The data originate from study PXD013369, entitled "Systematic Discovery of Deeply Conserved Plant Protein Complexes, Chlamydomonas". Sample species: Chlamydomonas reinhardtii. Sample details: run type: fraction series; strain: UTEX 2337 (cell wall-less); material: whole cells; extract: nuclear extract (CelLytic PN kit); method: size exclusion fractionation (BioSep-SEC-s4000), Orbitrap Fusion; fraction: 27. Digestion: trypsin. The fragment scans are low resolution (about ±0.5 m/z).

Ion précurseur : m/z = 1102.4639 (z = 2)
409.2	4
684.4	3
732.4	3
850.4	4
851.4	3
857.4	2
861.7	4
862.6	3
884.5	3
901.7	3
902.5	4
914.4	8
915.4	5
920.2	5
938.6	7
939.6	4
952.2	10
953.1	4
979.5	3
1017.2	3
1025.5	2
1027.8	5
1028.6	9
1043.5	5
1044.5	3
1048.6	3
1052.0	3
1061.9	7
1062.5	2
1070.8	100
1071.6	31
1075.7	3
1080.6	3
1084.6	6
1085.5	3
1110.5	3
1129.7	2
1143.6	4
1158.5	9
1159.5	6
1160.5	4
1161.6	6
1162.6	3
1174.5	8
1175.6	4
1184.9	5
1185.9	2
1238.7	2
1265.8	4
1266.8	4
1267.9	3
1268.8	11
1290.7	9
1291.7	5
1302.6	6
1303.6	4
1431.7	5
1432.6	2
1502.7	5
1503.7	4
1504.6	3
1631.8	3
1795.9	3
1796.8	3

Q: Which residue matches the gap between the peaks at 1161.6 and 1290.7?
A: Taking the difference yields 129.1, in agreement with glutamate (E), residue mass 129.0.

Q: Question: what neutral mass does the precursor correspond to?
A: The value is 2202.913 Da, the product of (m/z − 1.00728) and 2.

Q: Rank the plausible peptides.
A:
* TAETGLEAEKMEGGM(ox)EDMMK (90%)

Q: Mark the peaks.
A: 409.2 -> y3; 684.4 -> b7-H2O; 857.4 -> y7; 884.5 -> b9-H2O; 902.5 -> b9; 914.4 -> y8; 915.4 -> y8+i; 952.2 -> y17²⁺; 1025.5 -> y9-H2O; 1043.5 -> y9; 1044.5 -> y9+i; 1052.0 -> y19²⁺; 1143.6 -> b11-H2O; 1161.6 -> b11; 1162.6 -> b11+i; 1174.5 -> y10; 1175.6 -> y10+i; 1290.7 -> b12; 1291.7 -> b12+i; 1302.6 -> y11; 1303.6 -> y11+i; 1431.7 -> y12; 1432.6 -> y12+i; 1502.7 -> y13; 1503.7 -> y13+i; 1631.8 -> y14; 1795.9 -> b17; 1796.8 -> b17+i

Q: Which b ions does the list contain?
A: b9, b11, b12 and b17.

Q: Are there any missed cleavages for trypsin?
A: 1 left uncut: after K10.

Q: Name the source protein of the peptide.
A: Nitrogen regulatory protein PII (GLB1, A0ABF7PHF3), residues 183 to 202 (other genes whose proteins hold it: 1).